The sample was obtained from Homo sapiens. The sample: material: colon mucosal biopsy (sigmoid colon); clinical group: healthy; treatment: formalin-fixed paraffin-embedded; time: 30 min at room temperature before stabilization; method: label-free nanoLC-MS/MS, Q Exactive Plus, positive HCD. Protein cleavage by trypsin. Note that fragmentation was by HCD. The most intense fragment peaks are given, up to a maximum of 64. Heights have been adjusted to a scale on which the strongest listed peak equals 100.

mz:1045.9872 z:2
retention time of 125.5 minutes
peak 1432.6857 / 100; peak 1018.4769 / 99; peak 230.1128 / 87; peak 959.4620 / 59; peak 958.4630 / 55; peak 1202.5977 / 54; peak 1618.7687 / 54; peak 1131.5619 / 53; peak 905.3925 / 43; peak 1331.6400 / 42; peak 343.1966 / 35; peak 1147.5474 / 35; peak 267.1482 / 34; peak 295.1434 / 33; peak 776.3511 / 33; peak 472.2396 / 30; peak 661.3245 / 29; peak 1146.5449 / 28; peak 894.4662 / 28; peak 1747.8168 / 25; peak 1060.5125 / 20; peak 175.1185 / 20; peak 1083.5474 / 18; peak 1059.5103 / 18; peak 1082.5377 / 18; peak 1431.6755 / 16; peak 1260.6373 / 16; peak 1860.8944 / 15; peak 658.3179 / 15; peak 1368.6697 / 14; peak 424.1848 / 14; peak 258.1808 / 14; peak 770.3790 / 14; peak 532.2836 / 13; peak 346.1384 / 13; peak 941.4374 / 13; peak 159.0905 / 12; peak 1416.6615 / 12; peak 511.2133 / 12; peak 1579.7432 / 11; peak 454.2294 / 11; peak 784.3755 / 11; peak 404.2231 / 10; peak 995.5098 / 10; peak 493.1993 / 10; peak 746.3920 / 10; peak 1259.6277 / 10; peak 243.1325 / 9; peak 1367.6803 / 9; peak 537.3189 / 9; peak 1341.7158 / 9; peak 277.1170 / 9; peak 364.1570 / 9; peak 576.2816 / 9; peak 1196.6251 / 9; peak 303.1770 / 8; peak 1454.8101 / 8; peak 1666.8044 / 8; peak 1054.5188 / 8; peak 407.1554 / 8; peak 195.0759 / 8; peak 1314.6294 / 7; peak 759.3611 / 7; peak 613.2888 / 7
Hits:
- TQLEWTEAILEDEQTQR selected as M+1 | good, 90%
Monoisotopic mass: 2088.9964 Da; Intensity explained: 56%; Cleavages seen: 15 of 16; Precursor neutral mass: 2089.960 Da (M+1 peak)
Assignments: y1 at 175.12; y2 at 303.18; y3 at 404.22; y4 at 532.28; y5 at 661.32; y6 at 776.35; y7 at 905.39; y8 at 1018.48; y9 at 1131.56; y10 at 1202.60; y11 at 1331.64; y12 at 1432.69; y13 at 1618.77; y14 at 1747.82; y15 at 1860.89; b2 at 230.11; b3 at 343.20; b4 at 472.24; b5 at 658.32; b6 at 759.36; b4-H2O at 454.23; b8-H2O at 941.44; b9-H2O at 1054.52; internal LE at 243.13; immonium W at 159.09